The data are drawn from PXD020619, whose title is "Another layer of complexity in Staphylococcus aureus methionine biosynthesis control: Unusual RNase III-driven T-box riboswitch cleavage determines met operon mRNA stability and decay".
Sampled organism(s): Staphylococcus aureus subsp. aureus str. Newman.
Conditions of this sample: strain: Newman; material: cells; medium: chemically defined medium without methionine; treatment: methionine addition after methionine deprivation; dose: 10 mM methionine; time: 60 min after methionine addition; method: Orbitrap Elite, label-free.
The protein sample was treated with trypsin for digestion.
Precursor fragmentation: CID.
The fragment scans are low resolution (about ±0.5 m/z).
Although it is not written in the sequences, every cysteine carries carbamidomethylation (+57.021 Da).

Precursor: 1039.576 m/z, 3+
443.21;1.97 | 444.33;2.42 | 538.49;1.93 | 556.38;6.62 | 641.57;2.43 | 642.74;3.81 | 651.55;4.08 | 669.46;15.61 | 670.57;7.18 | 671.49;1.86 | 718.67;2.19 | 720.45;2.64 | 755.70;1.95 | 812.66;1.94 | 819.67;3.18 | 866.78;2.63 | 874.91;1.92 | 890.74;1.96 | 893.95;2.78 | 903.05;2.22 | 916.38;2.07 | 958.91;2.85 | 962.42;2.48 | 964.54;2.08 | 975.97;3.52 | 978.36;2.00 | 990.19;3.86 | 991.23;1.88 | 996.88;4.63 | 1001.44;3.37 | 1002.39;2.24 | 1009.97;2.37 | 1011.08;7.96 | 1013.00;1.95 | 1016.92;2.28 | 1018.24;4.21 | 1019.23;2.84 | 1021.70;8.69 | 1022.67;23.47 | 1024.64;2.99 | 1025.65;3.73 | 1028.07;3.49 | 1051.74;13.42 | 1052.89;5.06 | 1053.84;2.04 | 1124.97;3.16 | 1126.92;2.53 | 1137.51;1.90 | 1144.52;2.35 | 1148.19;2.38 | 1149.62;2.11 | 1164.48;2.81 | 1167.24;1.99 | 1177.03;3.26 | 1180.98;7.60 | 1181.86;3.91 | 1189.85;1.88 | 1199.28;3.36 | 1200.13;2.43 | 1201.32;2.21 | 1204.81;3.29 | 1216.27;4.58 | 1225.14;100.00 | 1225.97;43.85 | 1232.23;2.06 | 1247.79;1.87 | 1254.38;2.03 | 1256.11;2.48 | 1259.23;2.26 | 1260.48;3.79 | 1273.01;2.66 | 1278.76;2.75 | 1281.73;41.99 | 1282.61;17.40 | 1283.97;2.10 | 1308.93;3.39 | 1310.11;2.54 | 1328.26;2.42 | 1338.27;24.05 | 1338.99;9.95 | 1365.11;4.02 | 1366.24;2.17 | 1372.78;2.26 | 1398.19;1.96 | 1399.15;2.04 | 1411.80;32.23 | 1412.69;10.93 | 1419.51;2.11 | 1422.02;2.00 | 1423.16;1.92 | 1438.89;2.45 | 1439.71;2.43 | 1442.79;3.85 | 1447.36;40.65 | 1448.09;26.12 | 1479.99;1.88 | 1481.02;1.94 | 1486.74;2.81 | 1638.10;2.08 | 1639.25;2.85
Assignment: SHAFLLPLMQLIDSEIKEPQAIVVAPTR
Match probability: 0.99
Modifications: none
Calculated mass: 3115.7104 Da
Bonds covered: 7 of 27
From protein: DEAD-box ATP-dependent RNA helicase CshB (cshB, A0A0H3KGR0)
Protein positions: 55-82
Organism: Staphylococcus aureus
Order not shown by the fragments: S1-L5, P7-Q10, L11-D13, S14-I16, K17-E18, P19-V24, A25-R28
Peak identities:
444.33  y4
556.38  b5
669.46  b6
670.57  b6+i
819.67  y15(2+)
990.19  y18(2+)
1051.74  y10
1052.89  y10+i
1225.14  y22(2+)
1308.93  y12
1310.11  y12+i
1638.10  y15